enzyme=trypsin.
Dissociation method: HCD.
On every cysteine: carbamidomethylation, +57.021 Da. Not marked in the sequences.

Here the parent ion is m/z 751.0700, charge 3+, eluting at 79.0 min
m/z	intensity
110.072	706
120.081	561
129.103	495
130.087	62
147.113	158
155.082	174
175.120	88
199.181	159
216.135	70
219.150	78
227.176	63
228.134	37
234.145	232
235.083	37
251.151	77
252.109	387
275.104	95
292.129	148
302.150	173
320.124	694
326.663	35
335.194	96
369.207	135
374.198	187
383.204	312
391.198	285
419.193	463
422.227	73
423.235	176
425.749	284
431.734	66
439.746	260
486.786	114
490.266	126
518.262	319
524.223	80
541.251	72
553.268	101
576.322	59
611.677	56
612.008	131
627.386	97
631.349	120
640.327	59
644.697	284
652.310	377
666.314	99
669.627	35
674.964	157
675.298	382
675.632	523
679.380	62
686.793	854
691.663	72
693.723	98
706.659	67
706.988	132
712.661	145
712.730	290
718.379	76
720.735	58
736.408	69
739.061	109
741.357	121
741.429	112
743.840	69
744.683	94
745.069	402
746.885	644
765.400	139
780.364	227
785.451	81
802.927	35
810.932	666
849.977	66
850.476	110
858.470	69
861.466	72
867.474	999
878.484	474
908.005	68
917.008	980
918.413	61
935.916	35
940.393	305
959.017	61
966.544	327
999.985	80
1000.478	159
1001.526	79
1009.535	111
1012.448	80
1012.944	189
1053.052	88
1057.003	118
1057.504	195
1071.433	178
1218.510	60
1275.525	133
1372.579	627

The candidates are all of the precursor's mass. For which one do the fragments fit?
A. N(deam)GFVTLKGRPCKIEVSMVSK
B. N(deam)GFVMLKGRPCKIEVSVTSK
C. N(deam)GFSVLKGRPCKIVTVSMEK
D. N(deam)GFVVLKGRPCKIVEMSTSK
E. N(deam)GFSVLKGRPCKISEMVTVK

Candidate D.

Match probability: 0.99
Labelled peaks: y1 +K 147.11, y2 +S 234.15, y3 +T 335.19, y4 +S 422.23, y5 +M 553.27, y7²⁺ +VE 391.20, y11²⁺ 640.33, y12²⁺ +R 718.38, y13²⁺ +G 746.89, y14²⁺ +K 810.93, y15²⁺ +L 867.47, y16²⁺ +V 917.01, y17²⁺ +V 966.54, y17³⁺ 644.70, y18³⁺ +F 693.72, y19³⁺ +G 712.73, b3 +N(deam)GF 320.12, b4 +V 419.19, b5 +V 518.26, b6 +L 631.35, b9²⁺ +KGR 486.79, b12²⁺ +PCK 679.38, b14²⁺ +IV 785.45, b15²⁺ +E 849.98, b17²⁺ +MS 959.02, b18²⁺ +T 1009.54, b19²⁺ +S 1053.05, y1-H2O 129.10, y1-NH3 130.09, y2-H2O 216.14, y15-H2O²⁺ 858.47, y16-H2O²⁺ 908.01, b7-H2O 741.43, a3 292.13, a5 490.27, p-H2O³⁺ 745.07, Imm-F 120.08, b15²⁺ iso1 850.48